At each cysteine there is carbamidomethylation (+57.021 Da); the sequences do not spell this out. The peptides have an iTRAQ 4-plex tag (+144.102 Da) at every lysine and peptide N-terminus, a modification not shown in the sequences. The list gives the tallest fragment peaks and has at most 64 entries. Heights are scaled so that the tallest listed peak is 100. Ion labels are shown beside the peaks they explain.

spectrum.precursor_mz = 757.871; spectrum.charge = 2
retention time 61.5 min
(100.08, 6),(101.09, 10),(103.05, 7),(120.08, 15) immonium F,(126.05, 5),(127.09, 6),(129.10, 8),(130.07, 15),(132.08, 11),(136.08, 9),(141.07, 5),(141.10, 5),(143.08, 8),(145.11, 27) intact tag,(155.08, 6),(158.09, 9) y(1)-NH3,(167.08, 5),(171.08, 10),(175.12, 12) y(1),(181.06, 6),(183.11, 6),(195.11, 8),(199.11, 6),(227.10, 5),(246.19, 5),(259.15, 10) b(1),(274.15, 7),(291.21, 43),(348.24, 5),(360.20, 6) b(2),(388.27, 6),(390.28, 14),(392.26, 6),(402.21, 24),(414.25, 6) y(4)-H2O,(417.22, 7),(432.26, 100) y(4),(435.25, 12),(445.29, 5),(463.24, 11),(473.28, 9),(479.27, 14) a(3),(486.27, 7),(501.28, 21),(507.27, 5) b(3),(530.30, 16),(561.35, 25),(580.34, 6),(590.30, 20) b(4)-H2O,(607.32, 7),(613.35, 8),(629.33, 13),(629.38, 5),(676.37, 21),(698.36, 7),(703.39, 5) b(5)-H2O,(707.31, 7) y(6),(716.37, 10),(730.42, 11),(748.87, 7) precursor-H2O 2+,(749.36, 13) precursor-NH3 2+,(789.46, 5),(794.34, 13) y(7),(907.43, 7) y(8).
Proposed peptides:
1) NTFTLSCDGSLR [near certain, 99%]
PTMs: only the fixed ones
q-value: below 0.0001
Protein: Apolipoprotein B-100 (APOB, P04114)
Residues: 1416-1427

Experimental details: Sampled organism(s): Homo sapiens. The sample: material: brain vessel tissue; groups in itraq mix: control and three intracranial aneurysm subgroups (pooled). Proteolysis was carried out with trypsin. Acquired on LTQ Orbitrap with HCD.